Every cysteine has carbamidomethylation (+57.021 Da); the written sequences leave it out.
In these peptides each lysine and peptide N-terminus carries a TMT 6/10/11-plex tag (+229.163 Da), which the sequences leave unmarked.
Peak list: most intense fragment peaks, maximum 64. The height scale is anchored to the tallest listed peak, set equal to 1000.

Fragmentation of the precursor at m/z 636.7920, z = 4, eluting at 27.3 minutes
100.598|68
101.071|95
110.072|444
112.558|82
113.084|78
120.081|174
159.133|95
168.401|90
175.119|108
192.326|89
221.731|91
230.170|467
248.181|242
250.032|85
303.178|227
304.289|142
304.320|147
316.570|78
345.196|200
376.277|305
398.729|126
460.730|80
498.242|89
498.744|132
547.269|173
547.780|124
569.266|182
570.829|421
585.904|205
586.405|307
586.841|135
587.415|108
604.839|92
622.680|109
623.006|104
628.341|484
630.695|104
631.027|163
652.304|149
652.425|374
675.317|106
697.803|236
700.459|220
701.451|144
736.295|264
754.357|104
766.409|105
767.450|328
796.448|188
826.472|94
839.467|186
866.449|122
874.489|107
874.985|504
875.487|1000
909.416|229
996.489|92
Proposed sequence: CPPGAHACGPCLQSFQEDQR
Estimated confidence: highly likely
Runners-up: -
Modifications: only the fixed ones
Mass error: +3.2 ppm
Peaks accounted for:
100.598|68 <n/a>
101.071|95 <imm(Q)>
110.072|444 <imm(H)>
112.558|82 <n/a>
113.084|78 <n/a>
120.081|174 <imm(F)>
159.133|95 <n/a>
168.401|90 <n/a>
175.119|108 <y1>
192.326|89 <n/a>
221.731|91 <n/a>
230.170|467 <cleaved tag>
248.181|242 <n/a>
250.032|85 <n/a>
303.178|227 <y2>
304.289|142 <n/a>
304.320|147 <n/a>
316.570|78 <n/a>
345.196|200 <n/a>
376.277|305 <n/a>
398.729|126 <n/a>
460.730|80 <b7^2>
498.242|89 <n/a>
498.744|132 <n/a>
547.269|173 <n/a>
547.780|124 <n/a>
569.266|182 <b9^2>
570.829|421 <n/a>
585.904|205 <n/a>
586.405|307 <n/a>
586.841|135 <n/a>
587.415|108 <n/a>
604.839|92 <n/a>
622.680|109 <n/a>
623.006|104 <n/a>
628.341|484 <n/a>
630.695|104 <n/a>
631.027|163 <n/a>
652.304|149 <n/a>
652.425|374 <n/a>
675.317|106 <y5>
697.803|236 <b11^2>
700.459|220 <n/a>
701.451|144 <n/a>
736.295|264 <n/a>
754.357|104 <b12^2>
766.409|105 <n/a>
767.450|328 <n/a>
796.448|188 <n/a>
826.472|94 <n/a>
839.467|186 <n/a>
866.449|122 <n/a>
874.489|107 <n/a>
874.985|504 <n/a>
875.487|1000 <n/a>
909.416|229 <y7>
996.489|92 <n/a>

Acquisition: The sample was sourced from Rattus norvegicus. Experimental condition: material: adenohypophysis; multiplexed conditions: negative control and GnRH (gonadorelin) treated. Peptides were produced with trypsin as the protease. Which instrument and fragmentation? Q Exactive HF and HCD.